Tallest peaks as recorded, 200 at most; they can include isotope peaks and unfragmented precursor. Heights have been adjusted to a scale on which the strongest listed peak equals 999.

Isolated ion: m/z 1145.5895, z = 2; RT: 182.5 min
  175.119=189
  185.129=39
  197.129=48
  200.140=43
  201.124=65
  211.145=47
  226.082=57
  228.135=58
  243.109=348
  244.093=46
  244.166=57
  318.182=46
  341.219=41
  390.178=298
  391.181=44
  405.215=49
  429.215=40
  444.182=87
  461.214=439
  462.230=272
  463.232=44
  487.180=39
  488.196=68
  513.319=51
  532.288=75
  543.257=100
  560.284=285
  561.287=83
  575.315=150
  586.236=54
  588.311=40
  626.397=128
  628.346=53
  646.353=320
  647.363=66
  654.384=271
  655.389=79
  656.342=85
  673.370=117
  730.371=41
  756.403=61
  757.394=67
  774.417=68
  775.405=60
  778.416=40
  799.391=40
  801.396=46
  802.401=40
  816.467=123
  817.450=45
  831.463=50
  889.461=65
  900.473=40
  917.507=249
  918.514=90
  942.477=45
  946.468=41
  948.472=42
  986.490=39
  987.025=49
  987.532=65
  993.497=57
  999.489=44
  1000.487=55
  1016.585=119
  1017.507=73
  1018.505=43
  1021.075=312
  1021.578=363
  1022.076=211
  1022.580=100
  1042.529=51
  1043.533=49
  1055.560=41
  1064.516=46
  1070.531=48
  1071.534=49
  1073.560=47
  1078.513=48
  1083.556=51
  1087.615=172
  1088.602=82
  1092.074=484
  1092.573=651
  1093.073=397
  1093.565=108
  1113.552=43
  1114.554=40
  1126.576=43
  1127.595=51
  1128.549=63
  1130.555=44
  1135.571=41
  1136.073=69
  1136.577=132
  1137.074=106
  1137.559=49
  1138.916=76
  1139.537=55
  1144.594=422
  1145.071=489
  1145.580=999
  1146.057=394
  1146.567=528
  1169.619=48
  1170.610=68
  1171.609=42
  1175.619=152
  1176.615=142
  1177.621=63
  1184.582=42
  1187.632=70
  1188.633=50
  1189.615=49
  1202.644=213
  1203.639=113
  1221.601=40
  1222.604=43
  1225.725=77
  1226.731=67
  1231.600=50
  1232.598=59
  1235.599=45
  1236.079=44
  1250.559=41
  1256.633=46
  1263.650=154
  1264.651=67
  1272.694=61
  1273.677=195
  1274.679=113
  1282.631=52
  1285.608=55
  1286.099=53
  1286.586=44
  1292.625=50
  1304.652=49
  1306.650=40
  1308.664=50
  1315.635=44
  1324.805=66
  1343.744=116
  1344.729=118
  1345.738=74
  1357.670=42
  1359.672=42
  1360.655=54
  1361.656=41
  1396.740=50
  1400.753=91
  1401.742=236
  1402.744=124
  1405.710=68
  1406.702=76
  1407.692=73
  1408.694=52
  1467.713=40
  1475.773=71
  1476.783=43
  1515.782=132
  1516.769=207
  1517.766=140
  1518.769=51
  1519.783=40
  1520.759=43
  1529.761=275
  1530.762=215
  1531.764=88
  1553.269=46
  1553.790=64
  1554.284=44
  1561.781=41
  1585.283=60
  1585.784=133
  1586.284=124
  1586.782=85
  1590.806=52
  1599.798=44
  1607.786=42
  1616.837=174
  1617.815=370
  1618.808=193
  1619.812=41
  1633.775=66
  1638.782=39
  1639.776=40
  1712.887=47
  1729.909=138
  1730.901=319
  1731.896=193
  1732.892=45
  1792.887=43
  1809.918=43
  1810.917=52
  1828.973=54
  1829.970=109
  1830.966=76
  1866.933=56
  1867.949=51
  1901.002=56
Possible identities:
1. (carb)-AQFAVLTNGAANAVTGVSLGGSNK (0.35)
2. something else (0.65)
Precursor neutral mass: 2289.164 Da
Marked peaks:
mz,ion
405.215,y4
462.230,y5
575.315,y6
1516.769,y17
1617.815,y18
1730.901,y19
1829.970,y20
1901.002,y21
243.109,b2
390.178,b3
461.214,b4
560.284,b5
673.370,b6
774.417,b7
1529.761,b16
1828.973,b19
1599.798,y18-H2O
1712.887,y19-H2O
226.082,b2-NH3
444.182,b4-NH3
543.257,b5-NH3
656.342,b6-NH3
756.403,b7-H2O
757.394,b7-NH3
999.489,b10-NH3
1070.531,b11-NH3
1184.582,b12-NH3
532.288,a5
1136.577,precursor-H2O^2+
228.135,LGG internal
318.182,FAV internal
391.181,b3 M+1
463.232,y5 M+1
561.287,b5 M+1
1000.487,b10-NH3 M+1
1071.534,b11-NH3 M+1
1137.074,precursor-H2O^2+ M+1
1517.766,y17 M+1
1518.769,y17 M+2
1519.783,y17 M+3
1530.762,b16 M+1
1531.764,b16 M+2
1618.808,y18 M+1
1619.812,y18 M+2
1731.896,y19 M+1
1732.892,y19 M+2
1830.966,y20 M+1

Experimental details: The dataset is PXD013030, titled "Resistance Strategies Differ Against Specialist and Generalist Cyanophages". Cleaved with trypsin. Fragmentation: HCD; instrument: Q Exactive.